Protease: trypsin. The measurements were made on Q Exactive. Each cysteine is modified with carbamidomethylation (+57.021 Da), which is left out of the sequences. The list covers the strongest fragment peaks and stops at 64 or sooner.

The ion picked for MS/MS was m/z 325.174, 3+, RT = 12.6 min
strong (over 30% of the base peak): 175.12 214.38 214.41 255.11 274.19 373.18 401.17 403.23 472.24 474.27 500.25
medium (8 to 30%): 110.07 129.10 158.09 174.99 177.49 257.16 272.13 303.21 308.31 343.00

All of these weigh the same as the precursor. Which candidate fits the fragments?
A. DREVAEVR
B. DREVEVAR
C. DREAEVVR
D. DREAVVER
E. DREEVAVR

Choose A, DREVAEVR. Count the b and y ions that match: 7 for A, 5 for B, 4 for C, 4 for D and 4 for E.

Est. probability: 99%
Labelled peaks: 175.12 y1 +R; 274.19 y2 +V; 403.23 y3 +E; 474.27 y4 +A; 272.13 b2 +DR; 401.17 b3 +E; 500.25 b4 +V; 158.09 y1-NH3; 257.16 y2-NH3; 255.11 b2-NH3; 373.18 a3